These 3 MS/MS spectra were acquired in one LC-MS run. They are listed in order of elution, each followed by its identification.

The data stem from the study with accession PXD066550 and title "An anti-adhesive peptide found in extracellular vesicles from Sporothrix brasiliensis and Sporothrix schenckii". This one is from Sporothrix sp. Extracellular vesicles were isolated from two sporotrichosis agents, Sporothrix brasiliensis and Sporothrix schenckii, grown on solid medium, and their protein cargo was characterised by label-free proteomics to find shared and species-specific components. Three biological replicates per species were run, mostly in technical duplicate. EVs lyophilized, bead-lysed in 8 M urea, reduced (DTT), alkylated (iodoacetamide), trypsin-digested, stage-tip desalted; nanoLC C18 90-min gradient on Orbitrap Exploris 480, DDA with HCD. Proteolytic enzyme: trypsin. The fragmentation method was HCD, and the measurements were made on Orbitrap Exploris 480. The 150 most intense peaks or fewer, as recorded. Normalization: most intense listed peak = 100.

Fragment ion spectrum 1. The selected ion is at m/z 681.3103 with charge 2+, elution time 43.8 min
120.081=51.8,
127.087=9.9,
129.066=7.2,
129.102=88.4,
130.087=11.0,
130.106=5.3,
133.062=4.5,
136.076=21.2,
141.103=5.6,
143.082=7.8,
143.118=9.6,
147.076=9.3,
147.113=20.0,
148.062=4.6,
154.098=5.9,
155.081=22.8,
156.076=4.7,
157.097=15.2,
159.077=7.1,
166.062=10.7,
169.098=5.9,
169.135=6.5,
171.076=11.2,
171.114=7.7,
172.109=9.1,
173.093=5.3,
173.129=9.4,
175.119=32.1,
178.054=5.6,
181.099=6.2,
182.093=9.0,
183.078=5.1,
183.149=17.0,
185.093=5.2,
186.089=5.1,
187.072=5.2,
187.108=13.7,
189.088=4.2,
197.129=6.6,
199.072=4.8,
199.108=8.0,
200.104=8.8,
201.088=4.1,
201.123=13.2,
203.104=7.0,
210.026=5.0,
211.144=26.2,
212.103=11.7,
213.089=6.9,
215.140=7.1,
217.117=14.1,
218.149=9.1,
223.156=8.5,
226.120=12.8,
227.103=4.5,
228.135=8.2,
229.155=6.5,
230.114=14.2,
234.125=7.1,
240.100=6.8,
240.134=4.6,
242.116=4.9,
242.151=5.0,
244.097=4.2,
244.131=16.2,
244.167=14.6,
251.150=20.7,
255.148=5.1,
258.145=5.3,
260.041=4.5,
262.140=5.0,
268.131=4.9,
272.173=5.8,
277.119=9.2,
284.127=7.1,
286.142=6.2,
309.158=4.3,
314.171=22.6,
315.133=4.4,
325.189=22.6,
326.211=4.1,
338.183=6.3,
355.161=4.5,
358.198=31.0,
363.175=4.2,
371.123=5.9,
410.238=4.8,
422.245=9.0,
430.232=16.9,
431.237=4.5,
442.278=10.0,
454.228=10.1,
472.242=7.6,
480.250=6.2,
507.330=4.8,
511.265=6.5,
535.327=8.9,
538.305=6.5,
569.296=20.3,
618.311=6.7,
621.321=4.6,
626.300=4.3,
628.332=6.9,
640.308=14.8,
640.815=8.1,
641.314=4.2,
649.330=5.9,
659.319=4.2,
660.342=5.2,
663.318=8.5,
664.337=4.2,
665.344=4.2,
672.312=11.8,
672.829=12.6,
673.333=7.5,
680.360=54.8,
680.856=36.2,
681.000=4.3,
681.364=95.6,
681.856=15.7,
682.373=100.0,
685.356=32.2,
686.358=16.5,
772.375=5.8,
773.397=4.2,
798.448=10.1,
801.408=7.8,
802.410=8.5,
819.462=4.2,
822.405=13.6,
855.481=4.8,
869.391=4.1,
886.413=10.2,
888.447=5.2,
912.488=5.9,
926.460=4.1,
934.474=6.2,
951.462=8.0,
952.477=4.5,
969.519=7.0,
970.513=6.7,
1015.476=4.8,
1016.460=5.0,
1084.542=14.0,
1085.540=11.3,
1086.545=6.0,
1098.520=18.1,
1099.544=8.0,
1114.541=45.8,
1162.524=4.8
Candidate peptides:
  QAFENSM[Oxidation]SLYR (highly likely, 90%)
Peak labels: 175.119 [y1], 338.183 [y2], 538.305 [y4], 772.375 [y6], 886.413 [y7], 1015.476 [y8], 1162.524 [y9], 200.104 [b2], 869.391 [y7-NH3], 951.462 [y8-CH4SO], 182.093 [b2-H2O], 183.078 [b2-NH3], 172.109 [a2], 672.312 [precursor-H2O++], 120.081 [immonium F], 136.076 [immonium Y]

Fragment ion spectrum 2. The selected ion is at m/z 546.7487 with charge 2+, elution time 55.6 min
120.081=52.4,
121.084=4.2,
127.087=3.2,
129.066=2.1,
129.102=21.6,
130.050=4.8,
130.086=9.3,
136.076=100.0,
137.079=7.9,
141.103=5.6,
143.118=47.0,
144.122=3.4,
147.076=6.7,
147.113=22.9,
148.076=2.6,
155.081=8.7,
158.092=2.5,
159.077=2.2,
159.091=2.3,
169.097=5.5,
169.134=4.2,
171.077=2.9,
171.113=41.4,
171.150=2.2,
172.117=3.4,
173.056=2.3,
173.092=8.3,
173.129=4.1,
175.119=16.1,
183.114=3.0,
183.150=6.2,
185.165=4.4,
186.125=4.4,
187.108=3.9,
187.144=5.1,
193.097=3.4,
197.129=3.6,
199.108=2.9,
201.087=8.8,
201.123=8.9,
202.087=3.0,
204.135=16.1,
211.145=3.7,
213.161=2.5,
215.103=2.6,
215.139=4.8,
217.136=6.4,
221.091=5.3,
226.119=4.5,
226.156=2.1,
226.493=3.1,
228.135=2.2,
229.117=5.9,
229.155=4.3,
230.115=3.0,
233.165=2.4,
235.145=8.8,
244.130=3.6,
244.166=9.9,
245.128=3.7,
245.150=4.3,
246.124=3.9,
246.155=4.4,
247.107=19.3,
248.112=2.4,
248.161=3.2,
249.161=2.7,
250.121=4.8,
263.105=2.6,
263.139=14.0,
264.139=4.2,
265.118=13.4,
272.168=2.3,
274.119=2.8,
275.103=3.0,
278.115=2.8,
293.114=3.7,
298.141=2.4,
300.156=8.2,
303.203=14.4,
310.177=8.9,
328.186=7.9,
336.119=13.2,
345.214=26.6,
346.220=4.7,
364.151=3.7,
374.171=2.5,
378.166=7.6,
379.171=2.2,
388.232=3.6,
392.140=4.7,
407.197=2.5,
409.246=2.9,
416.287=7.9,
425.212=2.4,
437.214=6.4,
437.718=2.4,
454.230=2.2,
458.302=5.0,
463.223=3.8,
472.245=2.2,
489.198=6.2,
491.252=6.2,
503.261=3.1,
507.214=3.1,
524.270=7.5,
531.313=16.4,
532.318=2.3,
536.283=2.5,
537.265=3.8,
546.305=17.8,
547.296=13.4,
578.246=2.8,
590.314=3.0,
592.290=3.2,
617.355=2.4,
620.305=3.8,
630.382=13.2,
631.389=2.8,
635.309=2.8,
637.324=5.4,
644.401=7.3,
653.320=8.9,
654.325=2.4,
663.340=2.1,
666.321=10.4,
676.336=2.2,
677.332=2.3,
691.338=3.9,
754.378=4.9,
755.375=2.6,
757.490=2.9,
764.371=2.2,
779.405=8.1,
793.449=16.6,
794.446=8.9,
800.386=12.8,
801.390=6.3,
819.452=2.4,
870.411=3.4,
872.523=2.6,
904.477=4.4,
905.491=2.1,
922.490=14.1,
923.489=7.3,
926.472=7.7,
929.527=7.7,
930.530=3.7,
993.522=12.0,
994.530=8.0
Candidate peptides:
  EYFEDVYK (almost certain, 99%)
Peak labels: 147.113 [y1], 310.177 [y2], 409.246 [y3], 524.270 [y4], 653.320 [y5], 800.386 [y6], 293.114 [b2], 129.102 [y1-H2O], 130.086 [y1-NH3], 635.309 [y5-H2O], 275.103 [b2-H2O], 265.118 [a2], 378.166 [internal-DVY], 120.081 [immonium F], 136.076 [immonium Y], 121.084 [immonium F isotope], 137.079 [immonium Y isotope], 379.171 [internal-DVY isotope], 654.325 [y5 isotope], 801.390 [y6 isotope]

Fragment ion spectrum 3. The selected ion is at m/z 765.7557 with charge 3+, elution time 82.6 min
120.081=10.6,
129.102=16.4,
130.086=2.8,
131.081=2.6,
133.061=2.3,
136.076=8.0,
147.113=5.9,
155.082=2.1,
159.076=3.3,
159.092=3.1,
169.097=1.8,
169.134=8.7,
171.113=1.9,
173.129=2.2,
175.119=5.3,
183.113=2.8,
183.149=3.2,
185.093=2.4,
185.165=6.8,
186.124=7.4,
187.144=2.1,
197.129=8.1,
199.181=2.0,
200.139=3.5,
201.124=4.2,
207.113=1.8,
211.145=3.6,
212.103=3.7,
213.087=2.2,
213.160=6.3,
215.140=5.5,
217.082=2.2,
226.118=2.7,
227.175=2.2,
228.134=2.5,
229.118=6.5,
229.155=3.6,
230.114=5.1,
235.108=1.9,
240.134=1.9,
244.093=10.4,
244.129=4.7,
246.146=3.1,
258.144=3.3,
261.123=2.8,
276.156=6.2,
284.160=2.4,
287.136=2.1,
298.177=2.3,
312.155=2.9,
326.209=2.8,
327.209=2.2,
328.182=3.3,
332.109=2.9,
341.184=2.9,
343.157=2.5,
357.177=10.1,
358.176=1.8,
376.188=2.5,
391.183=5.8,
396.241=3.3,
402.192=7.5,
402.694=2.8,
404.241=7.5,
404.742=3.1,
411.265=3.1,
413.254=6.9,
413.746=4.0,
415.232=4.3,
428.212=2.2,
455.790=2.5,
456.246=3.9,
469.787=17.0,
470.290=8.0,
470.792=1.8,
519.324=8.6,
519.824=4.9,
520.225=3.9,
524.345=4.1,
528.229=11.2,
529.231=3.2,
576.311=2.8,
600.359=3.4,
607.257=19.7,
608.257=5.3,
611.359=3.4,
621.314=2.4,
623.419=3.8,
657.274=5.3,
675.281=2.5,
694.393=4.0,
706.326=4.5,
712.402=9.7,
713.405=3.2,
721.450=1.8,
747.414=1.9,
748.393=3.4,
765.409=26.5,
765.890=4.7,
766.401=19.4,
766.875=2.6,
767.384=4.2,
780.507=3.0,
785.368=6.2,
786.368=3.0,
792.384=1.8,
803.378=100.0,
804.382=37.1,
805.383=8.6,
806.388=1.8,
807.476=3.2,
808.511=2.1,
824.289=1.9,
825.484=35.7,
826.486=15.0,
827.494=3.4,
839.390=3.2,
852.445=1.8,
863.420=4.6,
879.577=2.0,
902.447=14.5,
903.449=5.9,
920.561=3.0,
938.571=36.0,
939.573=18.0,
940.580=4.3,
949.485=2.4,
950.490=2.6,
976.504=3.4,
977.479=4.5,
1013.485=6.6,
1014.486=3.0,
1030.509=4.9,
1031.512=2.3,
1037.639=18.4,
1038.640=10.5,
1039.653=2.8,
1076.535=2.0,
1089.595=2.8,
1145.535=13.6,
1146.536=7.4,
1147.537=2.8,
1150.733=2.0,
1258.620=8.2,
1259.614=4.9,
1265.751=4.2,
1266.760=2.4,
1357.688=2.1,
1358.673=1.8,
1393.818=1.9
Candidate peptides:
  ASAGKPVTLLVLDQVPVSEDEK (almost certain, 99%)
Peak labels: 147.113 [y1], 276.156 [y2], 391.183 [y3], 520.225 [y4], 607.257 [y5], 706.326 [y6], 803.378 [y7], 402.192 [y7++], 902.447 [y8], 1030.509 [y9], 1145.535 [y10], 1258.620 [y11], 1357.688 [y12], 159.076 [b2], 230.114 [b3], 287.136 [b4], 415.232 [b5], 611.359 [b7], 712.402 [b8], 825.484 [b9], 938.571 [b10], 469.787 [b10++], 1037.639 [b11], 519.324 [b11++], 1150.733 [b12], 1265.751 [b13], 1393.818 [b14], 129.102 [y1-H2O], 130.086 [y1-NH3], 258.144 [y2-H2O], 785.368 [y7-H2O], 1013.485 [y9-NH3], 212.103 [b3-H2O], 694.393 [b8-H2O], 807.476 [b9-H2O], 404.241 [b9-H2O++], 920.561 [b10-H2O], 131.081 [a2], 169.134 [internal-PV-CO], 173.129 [internal-VT-CO], 183.113 [internal-VT-H2O], 185.165 [internal-LV-CO], 186.124 [internal-GK], 187.144 [internal-TL-CO], 197.129 [internal-PV], 199.181 [internal-LL-CO], 200.139 [internal-QV-CO], 201.124 [internal-VT], 213.160 [internal-LV], 215.140 [internal-TL], 217.082 [internal-SE], 227.175 [internal-LL], 228.134 [internal-QV], 229.118 [internal-LD], 244.093 [internal-DQ], 284.160 [internal-PVS], 298.177 [internal-PVT], 332.109 [internal-SED], 357.177 [internal-LDQ], 456.246 [internal-VLDQ], 524.345 [internal-PVTLL], 528.229 [internal-PVSED], 623.419 [internal-PVTLLV], 657.274 [internal-PVSEDE], 358.176 [internal-LDQ isotope], 402.694 [y7++ isotope], 404.742 [b9-H2O++ isotope], 470.290 [b10++ isotope], 470.792 [b10++ 2nd isotope], 519.824 [b11++ isotope], 529.231 [internal-PVSED isotope], 608.257 [y5 isotope], 713.405 [b8 isotope], 786.368 [y7-H2O isotope], 804.382 [y7 isotope], 805.383 [y7 2nd isotope], 806.388 [y7 3rd isotope], 826.486 [b9 isotope], 827.494 [b9 2nd isotope], 903.449 [y8 isotope], 939.573 [b10 isotope], 940.580 [b10 2nd isotope], 1014.486 [y9-NH3 isotope], 1031.512 [y9 isotope], 1038.640 [b11 isotope], 1146.536 [y10 isotope], 1147.537 [y10 2nd isotope], 1259.614 [y11 isotope], 1266.760 [b13 isotope]